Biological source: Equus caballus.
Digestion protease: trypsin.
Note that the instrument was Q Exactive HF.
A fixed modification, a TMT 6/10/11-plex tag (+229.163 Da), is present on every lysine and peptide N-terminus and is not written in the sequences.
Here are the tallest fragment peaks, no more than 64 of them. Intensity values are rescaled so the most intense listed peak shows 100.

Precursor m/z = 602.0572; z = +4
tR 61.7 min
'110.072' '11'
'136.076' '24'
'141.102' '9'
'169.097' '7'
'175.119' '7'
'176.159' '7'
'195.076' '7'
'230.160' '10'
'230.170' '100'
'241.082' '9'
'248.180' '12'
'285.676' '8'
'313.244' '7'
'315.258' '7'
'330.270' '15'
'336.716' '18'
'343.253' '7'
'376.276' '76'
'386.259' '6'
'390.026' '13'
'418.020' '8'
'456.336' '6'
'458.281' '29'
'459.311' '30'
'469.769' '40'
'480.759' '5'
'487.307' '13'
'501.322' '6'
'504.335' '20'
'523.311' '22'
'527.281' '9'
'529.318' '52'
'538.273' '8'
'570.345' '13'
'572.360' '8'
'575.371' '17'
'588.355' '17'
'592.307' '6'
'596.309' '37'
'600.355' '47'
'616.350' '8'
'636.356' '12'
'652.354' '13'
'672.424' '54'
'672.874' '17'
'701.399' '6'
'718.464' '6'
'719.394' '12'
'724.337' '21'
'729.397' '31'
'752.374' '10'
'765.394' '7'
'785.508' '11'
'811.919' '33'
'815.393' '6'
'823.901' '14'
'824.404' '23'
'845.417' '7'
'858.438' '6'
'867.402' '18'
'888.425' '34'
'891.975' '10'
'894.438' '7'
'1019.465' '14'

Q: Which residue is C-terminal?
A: That is lysine (K).

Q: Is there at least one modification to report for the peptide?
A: Yes. To be listed: oxidation on M13.

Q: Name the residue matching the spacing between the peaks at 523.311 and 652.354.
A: Difference 129.043, in line with glutamate (E) (residue mass 129.043).

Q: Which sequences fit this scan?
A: IDAAEEEKYDMEM[Oxidation]K [fairly high]

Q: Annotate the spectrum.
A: imm(Y) (136.08); intact tag (230.17); a1 (315.26); b1 (343.25); y1 (376.28); b2 (458.28); y2-CH4SO (459.31); a3 (501.32); y2 (523.31); b3 (529.32); a4 (572.36); y3-CH4SO (588.36); b4 (600.36); int EEK (616.35); int KYD (636.36); y3 (652.35); b8^2 (672.87); a5 (701.40); y4-CH4SO (719.39); b5 (729.40); y4-H2O (765.39); b10^2 (811.92); b6 (858.44); y10-H2O^2 (894.44)